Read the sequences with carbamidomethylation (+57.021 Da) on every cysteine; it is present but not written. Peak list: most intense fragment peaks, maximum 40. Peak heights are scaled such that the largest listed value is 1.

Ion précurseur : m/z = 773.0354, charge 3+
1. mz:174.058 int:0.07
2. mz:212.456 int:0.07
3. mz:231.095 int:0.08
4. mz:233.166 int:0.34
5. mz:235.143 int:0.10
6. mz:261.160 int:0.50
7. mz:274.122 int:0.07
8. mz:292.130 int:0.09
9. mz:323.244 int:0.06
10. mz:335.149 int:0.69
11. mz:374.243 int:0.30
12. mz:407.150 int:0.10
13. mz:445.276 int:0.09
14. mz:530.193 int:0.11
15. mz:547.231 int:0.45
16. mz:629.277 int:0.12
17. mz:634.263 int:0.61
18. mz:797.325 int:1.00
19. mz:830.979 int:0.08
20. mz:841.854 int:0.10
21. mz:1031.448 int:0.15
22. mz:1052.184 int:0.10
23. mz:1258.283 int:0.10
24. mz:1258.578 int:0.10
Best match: LFLLADEVYQDNVYSPDCR [90%]
Modifications: only the fixed ones
Formula: C103H153N25O34S
Precursor mass error: +4.8 ppm
Explained intensity: 74%
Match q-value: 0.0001
From protein: Alanine aminotransferase 2 (Gpt2, Q8BGT5)
Protein positions: 293-311
Organism: Mus musculus
Neutral mass: 2316.084 Da
Assigned peaks:
a2	233.166
b2	261.160
y4^2	274.122
int YQ	292.130
y2	335.149
b3	374.243
y4	547.231
y5	634.263
y6	797.325

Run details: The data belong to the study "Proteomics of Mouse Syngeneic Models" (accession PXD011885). Source species: Mus musculus. Conditions of this sample: strain: 4T1; tumor type: breast cancer; extract: membrane-enriched fraction. Digestion enzyme: trypsin. The instrument in this experiment was Q Exactive; ions were fragmented by HCD.